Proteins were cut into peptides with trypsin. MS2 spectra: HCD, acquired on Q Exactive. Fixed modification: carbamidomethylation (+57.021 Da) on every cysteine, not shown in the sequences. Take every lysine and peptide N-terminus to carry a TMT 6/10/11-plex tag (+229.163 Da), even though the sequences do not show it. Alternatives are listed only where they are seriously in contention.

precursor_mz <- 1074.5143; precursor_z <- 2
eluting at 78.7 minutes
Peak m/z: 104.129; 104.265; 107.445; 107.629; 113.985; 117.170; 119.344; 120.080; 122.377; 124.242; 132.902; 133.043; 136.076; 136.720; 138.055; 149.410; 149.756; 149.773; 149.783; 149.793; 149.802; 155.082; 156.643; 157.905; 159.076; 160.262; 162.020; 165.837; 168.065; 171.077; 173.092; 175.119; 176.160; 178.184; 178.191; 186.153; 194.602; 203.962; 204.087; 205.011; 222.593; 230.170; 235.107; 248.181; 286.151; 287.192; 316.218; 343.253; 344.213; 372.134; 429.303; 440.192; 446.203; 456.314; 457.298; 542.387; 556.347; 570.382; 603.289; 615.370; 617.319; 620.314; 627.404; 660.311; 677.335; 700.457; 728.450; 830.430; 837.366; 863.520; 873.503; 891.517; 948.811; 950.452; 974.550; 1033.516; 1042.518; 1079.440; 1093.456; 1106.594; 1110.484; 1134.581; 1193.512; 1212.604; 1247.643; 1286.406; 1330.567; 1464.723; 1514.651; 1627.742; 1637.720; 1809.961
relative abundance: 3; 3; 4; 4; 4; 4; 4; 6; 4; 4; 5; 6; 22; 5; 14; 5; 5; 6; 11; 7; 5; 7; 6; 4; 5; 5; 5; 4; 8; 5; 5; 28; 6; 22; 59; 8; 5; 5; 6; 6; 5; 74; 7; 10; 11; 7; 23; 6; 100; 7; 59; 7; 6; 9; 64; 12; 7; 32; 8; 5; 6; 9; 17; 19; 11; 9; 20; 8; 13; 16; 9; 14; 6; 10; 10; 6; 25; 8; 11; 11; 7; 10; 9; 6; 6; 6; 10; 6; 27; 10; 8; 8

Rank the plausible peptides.
NLIGTYM[+15.9949]CICGPGYQR 99%

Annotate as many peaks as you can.
y1 = 175.119, y5 = 620.314, y6 = 677.335, y7 = 837.366, y8 = 950.452, y9 = 1110.484, b1 = 344.213, b2 = 457.298, b3 = 570.382, b4 = 627.404, b5 = 728.450, b6 = 891.517, y2-NH3 = 286.151, y5-NH3 = 603.289, y6-NH3 = 660.311, y9-NH3 = 1093.456, y10-CH4SO = 1193.512, y13-CH4SO = 1514.651, y14-CH4SO = 1627.742, b6-H2O = 873.503, b7-CH4SO = 974.550, b8-CH4SO = 1134.581, b11-CH4SO = 1464.723, a1 = 316.218, a2 = 429.303, a3 = 542.387, a5 = 700.457, a6 = 863.520, p-CH4SO^2+ = 1042.518, internal GP = 155.082, internal GT = 159.076, internal CGPG = 372.134, internal PGYQ = 446.203, C(cam) immonium = 133.043, Y immonium = 136.076, cleaved tag = 230.170

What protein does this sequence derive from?
Fibrillin-1 (FBN1, P35555), residues 2267 to 2282.

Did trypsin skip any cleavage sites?
None present.